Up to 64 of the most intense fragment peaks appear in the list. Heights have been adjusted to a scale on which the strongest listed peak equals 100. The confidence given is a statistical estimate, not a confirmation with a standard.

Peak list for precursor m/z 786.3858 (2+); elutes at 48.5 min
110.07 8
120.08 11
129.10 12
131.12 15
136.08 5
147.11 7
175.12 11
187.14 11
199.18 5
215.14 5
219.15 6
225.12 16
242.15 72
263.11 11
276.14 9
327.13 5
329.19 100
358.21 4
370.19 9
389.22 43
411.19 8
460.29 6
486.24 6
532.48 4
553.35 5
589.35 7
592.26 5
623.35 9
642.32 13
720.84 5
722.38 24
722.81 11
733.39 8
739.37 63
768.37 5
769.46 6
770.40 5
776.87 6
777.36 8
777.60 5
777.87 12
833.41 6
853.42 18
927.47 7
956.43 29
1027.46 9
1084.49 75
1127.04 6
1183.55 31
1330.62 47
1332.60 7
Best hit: IQFVGACNPPTDPGR
How sure: 99%
Theoretical neutral mass: 1570.7562 Da
Error: +0.5 ppm
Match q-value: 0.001
Protein match: Cytoplasmic dynein 1 heavy chain 1 (Dync1h1, Q9JHU4)
Peak identities:
- 120.08: imm F
- 175.12: y1
- 225.12: b2-NH3
- 242.15: b2
- 276.14: internal QF
- 329.19: y3
- 370.19: y7++
- 389.22: b3
- 642.32: y6
- 720.84: y14-H2O++
- 739.37: y7
- 777.87: precursor-NH3++
- 833.41: b8
- 853.42: y8
- 956.43: y9
- 1027.46: y10
- 1084.49: y11
- 1183.55: y12
- 1330.62: y13

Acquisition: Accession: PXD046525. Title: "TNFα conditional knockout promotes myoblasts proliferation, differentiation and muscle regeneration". The biological source of the sample is Mus musculus. Protein digestion was performed with trypsin. Run on Orbitrap Exploris 480, fragmented with HCD.